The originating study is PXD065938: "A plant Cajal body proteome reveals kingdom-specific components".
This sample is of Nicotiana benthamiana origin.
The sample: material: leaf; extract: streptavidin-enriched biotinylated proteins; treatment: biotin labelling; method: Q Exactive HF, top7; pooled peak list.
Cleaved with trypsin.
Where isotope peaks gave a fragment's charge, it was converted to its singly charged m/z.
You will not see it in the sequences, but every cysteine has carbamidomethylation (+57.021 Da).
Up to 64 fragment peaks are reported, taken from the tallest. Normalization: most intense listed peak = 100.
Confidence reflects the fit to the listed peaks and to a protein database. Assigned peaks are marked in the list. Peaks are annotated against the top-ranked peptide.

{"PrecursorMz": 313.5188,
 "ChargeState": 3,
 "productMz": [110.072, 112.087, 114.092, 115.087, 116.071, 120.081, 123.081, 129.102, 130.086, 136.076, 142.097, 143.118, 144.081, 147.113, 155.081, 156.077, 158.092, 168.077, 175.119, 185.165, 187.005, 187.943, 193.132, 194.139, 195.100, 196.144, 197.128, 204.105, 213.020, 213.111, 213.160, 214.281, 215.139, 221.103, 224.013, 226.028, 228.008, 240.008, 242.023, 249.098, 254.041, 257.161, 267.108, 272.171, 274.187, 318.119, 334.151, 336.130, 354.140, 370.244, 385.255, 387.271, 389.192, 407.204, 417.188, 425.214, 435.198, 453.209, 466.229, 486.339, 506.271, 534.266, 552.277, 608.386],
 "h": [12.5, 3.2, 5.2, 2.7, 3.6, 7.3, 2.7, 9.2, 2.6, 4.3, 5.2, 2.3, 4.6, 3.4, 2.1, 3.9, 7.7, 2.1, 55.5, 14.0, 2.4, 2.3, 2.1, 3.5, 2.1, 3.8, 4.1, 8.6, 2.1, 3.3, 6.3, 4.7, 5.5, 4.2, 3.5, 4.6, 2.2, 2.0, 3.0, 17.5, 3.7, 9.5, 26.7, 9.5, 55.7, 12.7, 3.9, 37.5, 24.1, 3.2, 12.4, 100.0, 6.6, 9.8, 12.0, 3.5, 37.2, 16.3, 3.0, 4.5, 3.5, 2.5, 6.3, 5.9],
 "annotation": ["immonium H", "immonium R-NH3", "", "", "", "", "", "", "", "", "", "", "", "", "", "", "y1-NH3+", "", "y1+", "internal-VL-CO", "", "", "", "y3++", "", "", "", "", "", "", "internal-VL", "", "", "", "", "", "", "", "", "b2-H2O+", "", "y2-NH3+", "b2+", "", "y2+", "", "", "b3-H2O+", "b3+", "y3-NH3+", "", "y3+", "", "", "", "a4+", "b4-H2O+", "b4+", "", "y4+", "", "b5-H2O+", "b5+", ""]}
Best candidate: EHSVVLVR
Estimated probability: 99%
Error: +0.1 ppm; Matched intensity: 69%; Backbone bonds with an ion: 6 of 7; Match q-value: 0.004; Observed mass: 937.535 Da; Order not shown by the fragments: E1-H2